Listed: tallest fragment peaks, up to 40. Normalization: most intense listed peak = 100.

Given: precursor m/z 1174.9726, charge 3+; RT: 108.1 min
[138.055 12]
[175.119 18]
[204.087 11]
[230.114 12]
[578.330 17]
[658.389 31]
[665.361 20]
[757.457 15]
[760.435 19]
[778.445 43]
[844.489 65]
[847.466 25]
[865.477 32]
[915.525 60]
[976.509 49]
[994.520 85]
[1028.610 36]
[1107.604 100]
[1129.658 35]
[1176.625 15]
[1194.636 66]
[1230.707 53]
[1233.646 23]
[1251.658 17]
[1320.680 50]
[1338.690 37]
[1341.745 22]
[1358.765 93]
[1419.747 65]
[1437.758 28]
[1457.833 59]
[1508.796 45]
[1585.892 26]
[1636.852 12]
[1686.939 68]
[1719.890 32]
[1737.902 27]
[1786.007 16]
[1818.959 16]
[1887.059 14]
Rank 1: [TMTpro]-MAASLSELSGSVAQTVTQVQTTLASVQELLR
Probability: 99%
Could also be: none
Mods: a TMTpro tag on the N-terminus | Precursor mass error: +0.7 ppm | Matched intensity: 98% | Bonds covered: 25 of 30 | From protein: Peroxisomal membrane protein PEX14 (Pex14, Q642G4) | Position in protein: 148-178 | Organism: Rattus norvegicus
Fragment ions:
[138.055 12] unassigned
[175.119 18] y1
[204.087 11] unassigned
[230.114 12] int QT
[578.330 17] b3
[658.389 31] y5
[665.361 20] b4
[757.457 15] y6
[760.435 19] b5-H2O
[778.445 43] b5
[844.489 65] y7
[847.466 25] b6-H2O
[865.477 32] b6
[915.525 60] y8
[976.509 49] b7-H2O
[994.520 85] b7
[1028.610 36] y9
[1107.604 100] b8
[1129.658 35] y10
[1176.625 15] b9-H2O
[1194.636 66] b9
[1230.707 53] y11
[1233.646 23] b10-H2O
[1251.658 17] b10
[1320.680 50] b11-H2O
[1338.690 37] b11
[1341.745 22] y12-NH3
[1358.765 93] y12
[1419.747 65] b12-H2O
[1437.758 28] b12
[1457.833 59] y13
[1508.796 45] b13
[1585.892 26] y14
[1636.852 12] b14
[1686.939 68] y15
[1719.890 32] b15-H2O
[1737.902 27] b15
[1786.007 16] y16
[1818.959 16] b16-H2O
[1887.059 14] y17

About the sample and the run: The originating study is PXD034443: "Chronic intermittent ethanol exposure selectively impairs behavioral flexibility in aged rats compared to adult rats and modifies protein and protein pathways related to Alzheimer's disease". The sample was obtained from Rattus norvegicus. The sample: material: hippocampus; time: aged (70 weeks old at start); tmt mix: ethanol gavage and water gavage rats; fraction: 7. Peptides were generated by digestion with trypsin. MS instrument: Q Exactive HF.